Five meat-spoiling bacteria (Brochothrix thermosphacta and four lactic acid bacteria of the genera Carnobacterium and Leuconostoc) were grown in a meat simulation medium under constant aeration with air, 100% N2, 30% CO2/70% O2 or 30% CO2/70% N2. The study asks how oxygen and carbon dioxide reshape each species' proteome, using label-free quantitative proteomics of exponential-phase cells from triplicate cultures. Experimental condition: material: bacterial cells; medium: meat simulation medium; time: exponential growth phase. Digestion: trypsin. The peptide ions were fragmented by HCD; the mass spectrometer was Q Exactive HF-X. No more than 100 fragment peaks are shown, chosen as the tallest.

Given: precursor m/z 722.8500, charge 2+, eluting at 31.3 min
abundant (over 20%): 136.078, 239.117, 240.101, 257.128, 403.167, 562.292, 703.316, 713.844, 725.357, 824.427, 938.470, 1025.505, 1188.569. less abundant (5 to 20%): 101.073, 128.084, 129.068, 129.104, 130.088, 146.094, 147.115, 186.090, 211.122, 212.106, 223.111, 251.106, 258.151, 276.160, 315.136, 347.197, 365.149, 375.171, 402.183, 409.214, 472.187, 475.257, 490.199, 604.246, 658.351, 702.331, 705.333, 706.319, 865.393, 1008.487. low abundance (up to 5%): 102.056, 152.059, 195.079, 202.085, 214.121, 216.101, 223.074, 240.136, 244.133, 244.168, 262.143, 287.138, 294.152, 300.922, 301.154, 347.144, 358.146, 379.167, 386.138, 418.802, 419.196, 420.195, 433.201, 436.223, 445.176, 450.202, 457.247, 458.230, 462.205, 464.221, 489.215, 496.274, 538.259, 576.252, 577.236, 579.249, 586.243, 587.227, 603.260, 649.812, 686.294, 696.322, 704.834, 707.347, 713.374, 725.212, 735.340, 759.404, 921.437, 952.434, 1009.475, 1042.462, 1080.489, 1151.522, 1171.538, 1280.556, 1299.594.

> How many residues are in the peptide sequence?
12 residues.

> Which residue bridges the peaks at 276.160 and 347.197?
The step is 71.037; alanine (A) has residue mass 71.037 and matches it.

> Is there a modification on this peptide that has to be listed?
None to report.

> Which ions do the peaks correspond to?
101.073: a1
102.056: E immonium
129.104: y1-H2O
130.088: y1-NH3
136.078: Y immonium
147.115: y1
202.085: int SN
214.121: int NV
216.101: int SQ
223.111: int YS-CO
239.117: b2-H2O
240.101: b2-NH3
251.106: int YS
257.128: b2
258.151: y2-H2O
276.160: y2
287.138: int SQA
301.154: int SNV
347.197: y3
365.149: int YSN
379.167: int QYS
402.183: b3-H2O
403.167: b3-NH3
420.195: b3
450.202: int YSQA
457.247: y4-H2O
458.230: y4-NH3
464.221: int YSNV
475.257: y4
489.215: b4-H2O
490.199: b4-NH3
562.292: y5
603.260: b5-H2O
604.246: b5-NH3
649.812: y11-H2O(2+)
702.331: b6-H2O
703.316: b6-NH3
707.347: y6-H2O
713.844: parent-H2O(2+)
725.357: y6
824.427: y7
865.393: b7-H2O
921.437: y8-NH3
938.470: y8
952.434: b8-H2O
1008.487: y9-NH3
1025.505: y9
1080.489: b9-H2O
1151.522: b10-H2O
1171.538: y10-NH3
1188.569: y10
1299.594: y11-NH3

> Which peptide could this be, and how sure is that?
QQYSNVYSQAEK
Probability correct: 0.99
Lower-ranked matches: none close